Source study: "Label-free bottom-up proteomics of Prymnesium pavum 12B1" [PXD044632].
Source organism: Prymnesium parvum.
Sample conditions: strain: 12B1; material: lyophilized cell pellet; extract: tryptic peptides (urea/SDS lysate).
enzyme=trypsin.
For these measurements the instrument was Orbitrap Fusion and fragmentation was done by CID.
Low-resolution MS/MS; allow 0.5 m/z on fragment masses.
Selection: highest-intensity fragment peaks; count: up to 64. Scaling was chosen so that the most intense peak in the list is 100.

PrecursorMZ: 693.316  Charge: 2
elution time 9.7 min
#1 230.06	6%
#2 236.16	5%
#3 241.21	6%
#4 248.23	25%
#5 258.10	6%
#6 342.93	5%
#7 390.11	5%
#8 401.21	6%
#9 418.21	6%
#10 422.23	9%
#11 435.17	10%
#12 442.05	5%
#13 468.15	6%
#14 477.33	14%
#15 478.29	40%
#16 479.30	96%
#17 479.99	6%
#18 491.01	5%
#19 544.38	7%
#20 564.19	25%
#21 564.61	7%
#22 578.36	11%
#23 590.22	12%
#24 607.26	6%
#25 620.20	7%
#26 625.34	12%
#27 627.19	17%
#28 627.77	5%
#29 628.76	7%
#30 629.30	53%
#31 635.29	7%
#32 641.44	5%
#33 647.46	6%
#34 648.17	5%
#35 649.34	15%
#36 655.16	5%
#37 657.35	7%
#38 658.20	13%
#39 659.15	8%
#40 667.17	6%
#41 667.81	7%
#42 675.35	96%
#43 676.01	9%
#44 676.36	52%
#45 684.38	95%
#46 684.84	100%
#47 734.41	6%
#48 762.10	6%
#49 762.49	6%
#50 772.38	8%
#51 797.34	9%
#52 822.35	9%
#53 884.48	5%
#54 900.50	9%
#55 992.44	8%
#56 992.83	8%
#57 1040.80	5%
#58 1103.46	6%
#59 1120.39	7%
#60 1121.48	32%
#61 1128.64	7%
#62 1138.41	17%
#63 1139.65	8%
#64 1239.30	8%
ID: EQIDQHASGGDTK (near certain)
Mods: none | Calculated mass: 1384.6219 Da | Matched intensity: 27% | Backbone bonds with an ion: 7 of 12 | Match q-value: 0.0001 | Organism: Prymnesium parvum | Observed mass: 1384.617 Da
Fragment matches:
b(2)-17 241.21
y(2) 248.23
b(2) 258.10
b(4)-18 468.15
y(5) 477.33
y(6) 564.19
y(7) 635.29
precursor-18^2+ 684.38
b(6)-17 734.41
y(8) 772.38
b(7) 822.35
y(9) 900.50
b(11)-18 1120.39
b(11)-17 1121.48
y(11) 1128.64
b(11) 1138.41